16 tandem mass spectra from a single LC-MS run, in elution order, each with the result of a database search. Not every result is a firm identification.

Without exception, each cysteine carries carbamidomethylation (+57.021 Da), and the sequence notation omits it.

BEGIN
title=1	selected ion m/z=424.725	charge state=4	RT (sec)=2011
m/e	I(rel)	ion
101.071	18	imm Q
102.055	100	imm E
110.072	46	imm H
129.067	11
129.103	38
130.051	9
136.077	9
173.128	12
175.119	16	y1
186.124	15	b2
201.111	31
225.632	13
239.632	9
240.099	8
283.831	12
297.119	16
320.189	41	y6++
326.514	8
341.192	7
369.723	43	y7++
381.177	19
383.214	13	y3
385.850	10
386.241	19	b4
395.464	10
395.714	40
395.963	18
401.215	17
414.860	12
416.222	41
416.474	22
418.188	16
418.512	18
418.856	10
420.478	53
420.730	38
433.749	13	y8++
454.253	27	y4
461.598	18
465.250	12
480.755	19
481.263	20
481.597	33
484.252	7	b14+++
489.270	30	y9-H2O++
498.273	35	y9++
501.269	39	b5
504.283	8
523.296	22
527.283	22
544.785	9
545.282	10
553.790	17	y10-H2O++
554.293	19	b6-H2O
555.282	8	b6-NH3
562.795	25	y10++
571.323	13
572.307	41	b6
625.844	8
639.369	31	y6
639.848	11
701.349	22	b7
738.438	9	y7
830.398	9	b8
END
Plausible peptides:
* KGSLDAEEQVGKAHAR, almost certain, 99%

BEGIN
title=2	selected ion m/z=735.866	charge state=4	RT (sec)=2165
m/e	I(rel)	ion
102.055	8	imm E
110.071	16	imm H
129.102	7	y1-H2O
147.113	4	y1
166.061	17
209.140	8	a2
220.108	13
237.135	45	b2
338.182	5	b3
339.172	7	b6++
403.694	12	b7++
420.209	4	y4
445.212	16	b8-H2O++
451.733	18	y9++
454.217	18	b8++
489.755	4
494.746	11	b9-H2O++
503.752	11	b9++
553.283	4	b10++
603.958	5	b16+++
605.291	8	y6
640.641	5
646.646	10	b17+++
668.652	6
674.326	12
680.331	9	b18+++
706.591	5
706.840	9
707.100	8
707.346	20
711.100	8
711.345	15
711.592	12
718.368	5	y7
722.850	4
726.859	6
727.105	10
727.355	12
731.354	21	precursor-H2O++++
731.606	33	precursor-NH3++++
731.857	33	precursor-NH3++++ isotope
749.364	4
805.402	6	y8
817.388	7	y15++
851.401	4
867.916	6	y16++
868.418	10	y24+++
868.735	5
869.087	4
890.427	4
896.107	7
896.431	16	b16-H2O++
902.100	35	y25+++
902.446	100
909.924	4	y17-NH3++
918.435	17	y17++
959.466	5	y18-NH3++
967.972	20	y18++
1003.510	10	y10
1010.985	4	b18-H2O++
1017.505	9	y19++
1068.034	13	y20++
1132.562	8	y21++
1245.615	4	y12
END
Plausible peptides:
* VHTTTHETVVTTHNHNQTPSINASGEK, almost certain, 99%

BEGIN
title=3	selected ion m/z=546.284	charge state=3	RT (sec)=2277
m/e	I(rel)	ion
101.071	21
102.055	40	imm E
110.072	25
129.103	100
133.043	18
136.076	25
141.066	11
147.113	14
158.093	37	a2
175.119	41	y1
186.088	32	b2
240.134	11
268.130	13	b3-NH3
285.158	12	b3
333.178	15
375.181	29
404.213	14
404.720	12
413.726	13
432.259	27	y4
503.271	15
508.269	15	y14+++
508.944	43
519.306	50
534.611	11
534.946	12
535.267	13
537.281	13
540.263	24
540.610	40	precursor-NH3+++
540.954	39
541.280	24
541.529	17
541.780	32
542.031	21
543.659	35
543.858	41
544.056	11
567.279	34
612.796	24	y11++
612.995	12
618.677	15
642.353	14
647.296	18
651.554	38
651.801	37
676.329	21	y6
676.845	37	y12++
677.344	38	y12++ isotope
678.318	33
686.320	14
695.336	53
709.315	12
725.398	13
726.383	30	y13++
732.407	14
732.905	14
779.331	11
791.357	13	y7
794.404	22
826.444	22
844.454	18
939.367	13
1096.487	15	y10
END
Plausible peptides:
* NAVKKFGTDEDGLSR, almost certain, 99%

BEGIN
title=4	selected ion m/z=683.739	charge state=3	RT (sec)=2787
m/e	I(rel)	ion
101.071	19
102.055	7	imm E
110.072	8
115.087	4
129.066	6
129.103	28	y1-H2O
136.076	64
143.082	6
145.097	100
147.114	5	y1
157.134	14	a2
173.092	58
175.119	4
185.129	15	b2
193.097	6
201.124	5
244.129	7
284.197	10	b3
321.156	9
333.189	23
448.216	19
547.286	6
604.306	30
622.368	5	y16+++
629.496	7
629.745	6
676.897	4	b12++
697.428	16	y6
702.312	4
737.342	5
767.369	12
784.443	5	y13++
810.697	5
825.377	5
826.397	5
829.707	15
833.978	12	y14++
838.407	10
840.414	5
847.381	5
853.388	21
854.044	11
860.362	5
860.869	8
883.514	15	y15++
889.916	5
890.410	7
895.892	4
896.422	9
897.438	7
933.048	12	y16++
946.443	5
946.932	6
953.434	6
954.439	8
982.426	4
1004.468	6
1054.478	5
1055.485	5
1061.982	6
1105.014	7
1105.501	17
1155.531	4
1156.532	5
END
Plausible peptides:
* ALVVVEKENEKIPEPVKK, highly likely, 90%
Probable co-eluting peptide: TAAGGYSDDINKQHDTTNAYGVDTGR/4 at m/z 682.56, with 173.092: b2; 175.119: y1; 244.129: b3; 333.189: y3; 448.216: y4; 547.286: y5; 604.306: y6; 767.369: y7; 838.407: y8

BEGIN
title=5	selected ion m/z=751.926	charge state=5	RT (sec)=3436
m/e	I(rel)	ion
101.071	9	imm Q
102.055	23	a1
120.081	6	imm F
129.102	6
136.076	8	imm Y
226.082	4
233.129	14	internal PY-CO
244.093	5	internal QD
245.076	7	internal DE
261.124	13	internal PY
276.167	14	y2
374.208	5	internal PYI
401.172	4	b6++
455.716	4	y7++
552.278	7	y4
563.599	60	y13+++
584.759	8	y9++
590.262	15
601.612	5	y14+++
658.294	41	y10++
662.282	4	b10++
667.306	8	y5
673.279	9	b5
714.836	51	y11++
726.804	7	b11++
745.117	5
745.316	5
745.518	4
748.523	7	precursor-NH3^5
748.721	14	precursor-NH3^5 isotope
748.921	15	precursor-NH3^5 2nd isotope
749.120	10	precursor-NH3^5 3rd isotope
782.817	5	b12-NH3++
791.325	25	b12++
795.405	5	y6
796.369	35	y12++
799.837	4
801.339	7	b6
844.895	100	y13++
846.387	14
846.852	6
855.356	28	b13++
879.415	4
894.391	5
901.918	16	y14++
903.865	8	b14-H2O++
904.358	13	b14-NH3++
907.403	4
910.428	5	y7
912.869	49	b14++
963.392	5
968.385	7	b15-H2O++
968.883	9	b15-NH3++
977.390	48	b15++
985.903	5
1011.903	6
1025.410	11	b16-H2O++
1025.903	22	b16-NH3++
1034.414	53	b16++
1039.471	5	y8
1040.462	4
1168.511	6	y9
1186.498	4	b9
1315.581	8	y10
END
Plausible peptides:
* EREEEQQEQHEEQDENPYIFEEDKDFETR, almost certain, 99%

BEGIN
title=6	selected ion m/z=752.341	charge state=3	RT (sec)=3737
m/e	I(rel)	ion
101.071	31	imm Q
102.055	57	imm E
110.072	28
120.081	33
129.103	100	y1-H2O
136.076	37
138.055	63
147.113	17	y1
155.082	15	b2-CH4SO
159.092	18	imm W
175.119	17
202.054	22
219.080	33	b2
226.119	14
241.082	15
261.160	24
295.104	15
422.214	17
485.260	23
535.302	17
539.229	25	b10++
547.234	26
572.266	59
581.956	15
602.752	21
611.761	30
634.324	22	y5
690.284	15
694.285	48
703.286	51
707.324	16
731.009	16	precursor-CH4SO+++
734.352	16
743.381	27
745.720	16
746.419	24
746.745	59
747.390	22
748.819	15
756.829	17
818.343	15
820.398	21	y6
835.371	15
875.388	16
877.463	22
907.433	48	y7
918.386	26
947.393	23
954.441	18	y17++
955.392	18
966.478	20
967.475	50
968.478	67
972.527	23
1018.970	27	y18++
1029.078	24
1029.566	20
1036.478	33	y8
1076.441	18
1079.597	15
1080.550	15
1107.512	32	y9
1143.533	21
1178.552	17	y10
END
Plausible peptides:
* AM[+15.9949]ETGKEGQEAAESWTEWAK, highly likely, 90%

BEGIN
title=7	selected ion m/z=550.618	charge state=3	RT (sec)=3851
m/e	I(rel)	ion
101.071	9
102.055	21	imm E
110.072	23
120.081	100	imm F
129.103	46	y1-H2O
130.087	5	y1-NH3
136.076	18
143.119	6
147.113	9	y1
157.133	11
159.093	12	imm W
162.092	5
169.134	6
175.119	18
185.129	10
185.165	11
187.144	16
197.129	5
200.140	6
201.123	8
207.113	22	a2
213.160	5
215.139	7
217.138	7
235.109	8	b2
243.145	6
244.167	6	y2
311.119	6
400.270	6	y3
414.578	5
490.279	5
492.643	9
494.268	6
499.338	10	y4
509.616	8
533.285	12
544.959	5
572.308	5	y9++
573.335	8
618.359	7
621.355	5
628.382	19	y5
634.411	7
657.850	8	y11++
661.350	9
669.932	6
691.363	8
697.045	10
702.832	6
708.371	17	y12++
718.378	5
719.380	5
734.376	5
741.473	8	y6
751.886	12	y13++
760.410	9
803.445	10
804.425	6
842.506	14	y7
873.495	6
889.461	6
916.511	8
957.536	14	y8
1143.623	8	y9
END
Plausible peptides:
* FSTGNWDTLEVRPK, almost certain, 99%

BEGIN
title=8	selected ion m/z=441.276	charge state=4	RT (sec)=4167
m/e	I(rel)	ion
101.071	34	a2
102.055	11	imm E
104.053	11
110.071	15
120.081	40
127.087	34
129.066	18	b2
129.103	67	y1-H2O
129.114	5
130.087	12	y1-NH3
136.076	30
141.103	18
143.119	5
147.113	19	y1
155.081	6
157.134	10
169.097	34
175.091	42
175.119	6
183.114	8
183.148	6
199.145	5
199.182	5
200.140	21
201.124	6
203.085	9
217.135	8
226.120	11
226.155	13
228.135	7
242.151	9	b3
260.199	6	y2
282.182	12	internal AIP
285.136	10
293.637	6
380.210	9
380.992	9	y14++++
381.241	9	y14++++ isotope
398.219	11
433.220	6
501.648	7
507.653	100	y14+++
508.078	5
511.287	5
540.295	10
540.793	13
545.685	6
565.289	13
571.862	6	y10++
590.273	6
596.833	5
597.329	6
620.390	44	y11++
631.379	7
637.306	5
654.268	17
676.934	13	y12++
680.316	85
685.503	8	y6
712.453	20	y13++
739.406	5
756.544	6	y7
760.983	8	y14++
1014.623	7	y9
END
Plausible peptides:
* GAIPALPKEEAALKLIK, almost certain, 99%

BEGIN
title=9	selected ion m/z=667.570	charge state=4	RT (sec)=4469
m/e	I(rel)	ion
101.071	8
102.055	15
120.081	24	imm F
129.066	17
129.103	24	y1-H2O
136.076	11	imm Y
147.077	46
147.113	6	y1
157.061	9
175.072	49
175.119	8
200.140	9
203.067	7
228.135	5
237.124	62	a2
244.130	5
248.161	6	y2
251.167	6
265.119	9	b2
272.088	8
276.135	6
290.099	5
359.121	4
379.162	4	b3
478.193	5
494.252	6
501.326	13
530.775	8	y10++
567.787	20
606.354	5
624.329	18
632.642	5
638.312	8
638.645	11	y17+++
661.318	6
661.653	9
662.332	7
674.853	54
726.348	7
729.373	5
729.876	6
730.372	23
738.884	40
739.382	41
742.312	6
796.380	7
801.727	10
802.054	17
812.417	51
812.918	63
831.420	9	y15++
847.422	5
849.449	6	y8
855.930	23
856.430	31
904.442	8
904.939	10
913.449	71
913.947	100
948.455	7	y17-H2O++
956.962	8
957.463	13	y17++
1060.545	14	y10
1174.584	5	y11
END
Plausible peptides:
* TYNIFDHDPDFKNPNGWSTAVTK, highly likely, 90%

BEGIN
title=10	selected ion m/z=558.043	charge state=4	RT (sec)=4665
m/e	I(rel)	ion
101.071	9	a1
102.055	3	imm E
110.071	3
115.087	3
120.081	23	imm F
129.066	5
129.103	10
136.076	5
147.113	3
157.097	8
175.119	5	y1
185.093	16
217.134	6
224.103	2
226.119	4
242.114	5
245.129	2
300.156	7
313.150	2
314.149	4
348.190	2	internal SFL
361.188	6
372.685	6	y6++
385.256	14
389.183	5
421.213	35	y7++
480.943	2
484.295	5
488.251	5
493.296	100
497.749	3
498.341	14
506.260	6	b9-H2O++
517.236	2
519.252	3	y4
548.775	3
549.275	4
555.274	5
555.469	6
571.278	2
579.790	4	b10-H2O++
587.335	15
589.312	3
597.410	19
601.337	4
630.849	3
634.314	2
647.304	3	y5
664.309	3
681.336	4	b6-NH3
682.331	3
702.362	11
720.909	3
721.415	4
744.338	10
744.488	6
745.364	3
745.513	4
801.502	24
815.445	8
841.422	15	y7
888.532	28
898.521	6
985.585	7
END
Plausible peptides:
* QVKNNNPFSFLVPPQESQR, highly likely, 90%
Probable co-eluting peptide: GAPSGFVLPIR/2 at m/z 557.33, with 129.066: b2; 226.119: b3; 313.150: b4; 385.256: y3; 498.341: y4; 597.410: y5; 801.502: y7; 888.532: y8; 985.585: y9

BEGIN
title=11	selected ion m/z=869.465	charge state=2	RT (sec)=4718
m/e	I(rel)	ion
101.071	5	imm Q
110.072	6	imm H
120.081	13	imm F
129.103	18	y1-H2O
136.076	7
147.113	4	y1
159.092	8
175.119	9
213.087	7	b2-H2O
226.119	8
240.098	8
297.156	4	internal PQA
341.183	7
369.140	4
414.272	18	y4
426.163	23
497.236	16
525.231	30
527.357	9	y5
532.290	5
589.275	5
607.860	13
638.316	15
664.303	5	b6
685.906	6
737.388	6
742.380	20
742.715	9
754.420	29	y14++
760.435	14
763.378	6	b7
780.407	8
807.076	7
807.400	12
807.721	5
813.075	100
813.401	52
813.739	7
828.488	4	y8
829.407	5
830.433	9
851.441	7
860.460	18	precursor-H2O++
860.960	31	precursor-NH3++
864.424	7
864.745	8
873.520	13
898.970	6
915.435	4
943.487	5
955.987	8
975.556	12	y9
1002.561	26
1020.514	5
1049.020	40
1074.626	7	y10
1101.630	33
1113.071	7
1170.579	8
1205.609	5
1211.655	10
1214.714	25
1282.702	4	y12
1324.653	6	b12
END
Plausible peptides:
* ETPQAHVFSVDLPGLK, almost certain, 99%

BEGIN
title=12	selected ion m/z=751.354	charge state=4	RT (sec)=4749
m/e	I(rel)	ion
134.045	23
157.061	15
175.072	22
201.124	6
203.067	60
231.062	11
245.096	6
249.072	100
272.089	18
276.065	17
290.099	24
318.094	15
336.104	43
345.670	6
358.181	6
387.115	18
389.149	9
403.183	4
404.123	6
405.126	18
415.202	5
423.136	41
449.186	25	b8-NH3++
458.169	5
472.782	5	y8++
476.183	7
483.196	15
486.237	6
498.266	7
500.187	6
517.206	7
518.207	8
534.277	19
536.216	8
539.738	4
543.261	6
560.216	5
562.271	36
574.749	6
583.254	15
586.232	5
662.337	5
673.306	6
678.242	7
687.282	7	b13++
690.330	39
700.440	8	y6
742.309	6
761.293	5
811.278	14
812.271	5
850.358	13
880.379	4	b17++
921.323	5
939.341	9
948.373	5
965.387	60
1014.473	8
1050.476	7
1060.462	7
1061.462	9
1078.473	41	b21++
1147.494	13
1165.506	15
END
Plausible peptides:
* GFGHKEEEDASEGITGDPDSPFTTIIPR, about even, 60%
Probable co-eluting peptide: FGPM[+15.9949]IQCDLSSDD/2 at m/z 750.80, with 134.045: y1; 249.072: y2; 336.104: y3; 423.136: y4; 562.271: b5; 690.330: b6; 811.278: y7; 850.358: b7; 939.341: y8; 965.387: b8; 1165.506: b10

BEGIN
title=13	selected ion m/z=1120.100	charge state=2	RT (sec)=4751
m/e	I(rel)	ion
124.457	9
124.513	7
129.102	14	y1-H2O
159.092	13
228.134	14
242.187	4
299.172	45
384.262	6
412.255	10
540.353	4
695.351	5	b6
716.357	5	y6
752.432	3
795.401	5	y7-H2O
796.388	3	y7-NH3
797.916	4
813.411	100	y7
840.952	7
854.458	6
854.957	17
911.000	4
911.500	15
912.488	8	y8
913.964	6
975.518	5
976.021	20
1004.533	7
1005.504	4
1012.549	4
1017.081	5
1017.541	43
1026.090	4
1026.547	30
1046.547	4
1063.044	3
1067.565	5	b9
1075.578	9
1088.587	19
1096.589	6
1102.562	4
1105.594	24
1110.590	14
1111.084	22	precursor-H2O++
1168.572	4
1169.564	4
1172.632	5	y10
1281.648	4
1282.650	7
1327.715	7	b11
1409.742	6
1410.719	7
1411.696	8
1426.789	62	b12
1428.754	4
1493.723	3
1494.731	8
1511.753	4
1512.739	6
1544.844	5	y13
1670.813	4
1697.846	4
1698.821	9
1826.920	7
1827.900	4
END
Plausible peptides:
* [-17.0265]-QIKNNNPFKFLVPPQESQK, highly likely, 90%

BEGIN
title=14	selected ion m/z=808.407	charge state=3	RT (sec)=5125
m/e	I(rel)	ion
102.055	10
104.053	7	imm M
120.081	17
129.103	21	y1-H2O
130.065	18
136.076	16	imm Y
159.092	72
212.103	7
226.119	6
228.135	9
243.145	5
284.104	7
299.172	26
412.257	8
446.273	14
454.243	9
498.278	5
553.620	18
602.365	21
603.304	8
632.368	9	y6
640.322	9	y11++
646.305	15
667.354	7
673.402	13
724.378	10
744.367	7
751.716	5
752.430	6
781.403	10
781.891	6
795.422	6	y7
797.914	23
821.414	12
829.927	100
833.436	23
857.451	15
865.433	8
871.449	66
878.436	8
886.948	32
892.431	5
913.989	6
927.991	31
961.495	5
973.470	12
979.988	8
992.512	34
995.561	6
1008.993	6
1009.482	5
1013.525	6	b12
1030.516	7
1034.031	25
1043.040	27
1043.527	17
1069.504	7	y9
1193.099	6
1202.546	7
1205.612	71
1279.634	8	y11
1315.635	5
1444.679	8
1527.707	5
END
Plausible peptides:
* AAAAGGVTTVVDMPLNCYPTTVSK, about even, 60%

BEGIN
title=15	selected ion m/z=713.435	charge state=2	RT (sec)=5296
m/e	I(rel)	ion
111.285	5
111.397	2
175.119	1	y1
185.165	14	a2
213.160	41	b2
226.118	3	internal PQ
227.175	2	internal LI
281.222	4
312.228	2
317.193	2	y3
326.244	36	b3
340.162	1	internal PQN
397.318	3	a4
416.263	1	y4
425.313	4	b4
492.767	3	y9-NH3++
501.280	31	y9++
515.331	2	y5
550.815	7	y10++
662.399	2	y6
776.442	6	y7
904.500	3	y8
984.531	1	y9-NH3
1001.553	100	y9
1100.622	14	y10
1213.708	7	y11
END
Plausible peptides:
* VLIVPQNFVVAAR, almost certain, 99%

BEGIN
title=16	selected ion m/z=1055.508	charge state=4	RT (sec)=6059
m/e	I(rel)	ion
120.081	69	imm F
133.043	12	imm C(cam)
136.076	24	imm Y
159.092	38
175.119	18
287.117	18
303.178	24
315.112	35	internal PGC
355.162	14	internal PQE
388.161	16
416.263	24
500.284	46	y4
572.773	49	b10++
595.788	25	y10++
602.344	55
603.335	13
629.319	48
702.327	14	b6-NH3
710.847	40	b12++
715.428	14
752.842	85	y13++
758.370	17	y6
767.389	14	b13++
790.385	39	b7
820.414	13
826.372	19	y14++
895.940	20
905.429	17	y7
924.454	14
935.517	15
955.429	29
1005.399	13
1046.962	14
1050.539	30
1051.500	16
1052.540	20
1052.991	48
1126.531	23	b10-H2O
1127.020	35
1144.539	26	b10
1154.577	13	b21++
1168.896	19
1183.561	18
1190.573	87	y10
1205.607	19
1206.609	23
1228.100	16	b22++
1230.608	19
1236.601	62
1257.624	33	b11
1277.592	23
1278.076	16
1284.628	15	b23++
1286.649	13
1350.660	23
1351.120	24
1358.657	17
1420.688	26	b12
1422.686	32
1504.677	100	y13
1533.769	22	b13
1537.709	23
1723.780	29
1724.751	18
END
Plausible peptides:
* RPSYTNAPQEIYIQQGSGIFGM[+15.9949]IFPGCPSTFEEPQQK, highly likely, 90%
Probable co-eluting peptide: NSWGEDWGEDGYIWIQR/2 at m/z 1055.97, with 175.119: y1; 303.178: y2; 388.161: b3; 416.263: y3; 602.344: y4; 715.428: y5; 935.517: y7; 1050.539: y8; 1236.601: y10; 1422.686: y11; 1537.709: y12; 1723.780: y14

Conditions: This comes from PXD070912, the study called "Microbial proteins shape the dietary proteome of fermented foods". Experimental condition: material: tempeh; extract: SDS lysate, S-Trap tryptic peptides. Proteolysis was carried out with trypsin. Peptides were fragmented with HCD and the spectra were recorded on Orbitrap Exploris 480.